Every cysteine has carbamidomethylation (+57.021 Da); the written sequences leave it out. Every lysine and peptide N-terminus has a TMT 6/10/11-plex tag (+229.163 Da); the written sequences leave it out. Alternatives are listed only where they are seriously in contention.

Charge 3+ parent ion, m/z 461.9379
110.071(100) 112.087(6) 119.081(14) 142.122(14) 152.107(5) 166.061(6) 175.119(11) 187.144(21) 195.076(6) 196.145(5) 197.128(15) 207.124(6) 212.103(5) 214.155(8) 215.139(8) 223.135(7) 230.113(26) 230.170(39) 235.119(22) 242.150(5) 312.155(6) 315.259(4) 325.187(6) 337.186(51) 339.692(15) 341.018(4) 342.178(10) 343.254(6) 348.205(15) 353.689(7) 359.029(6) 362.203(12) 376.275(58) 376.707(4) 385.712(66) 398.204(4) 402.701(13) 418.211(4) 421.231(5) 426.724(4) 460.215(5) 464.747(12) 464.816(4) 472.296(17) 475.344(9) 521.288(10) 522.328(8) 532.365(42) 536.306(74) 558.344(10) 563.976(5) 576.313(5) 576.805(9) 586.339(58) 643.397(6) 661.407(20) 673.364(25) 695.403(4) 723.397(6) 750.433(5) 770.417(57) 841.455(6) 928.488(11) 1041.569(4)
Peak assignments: 376.28 is y1 | 475.34 is y2 | 532.37 is y3 | 661.41 is y4 | 343.25 is b1 | 472.30 is b2 | 586.34 is b3 | 723.40 is b4 | 362.20 is b4++ | 426.72 is b5++ | 643.40 is y4-H2O | 353.69 is b4-NH3++ | 418.21 is b5-NH3++ | 315.26 is a1 | 558.34 is a3 | 695.40 is a4 | 110.07 is immonium H | 230.17 is cleaved tag
Matches: {"IENHEGVK": "99%"}
Mods: only the fixed ones | Calculated monoisotopic mass: 1382.7924 Da | Precursor mass error: -0.4 ppm | Bonds covered: 7 of 7 | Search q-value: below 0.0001 | Source protein: Pyruvate kinase PKLR (Pklr, P53657) | Precursor neutral mass: 1382.792 Da

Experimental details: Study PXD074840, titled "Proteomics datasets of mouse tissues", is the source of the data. Taxonomy: Mus musculus. Conditions of this sample: strain: C57BL/6N; sex: male and female mixed in TMT set. Protein cleavage by trypsin. Fragment spectra were generated by HCD and measured on Orbitrap Exploris 240.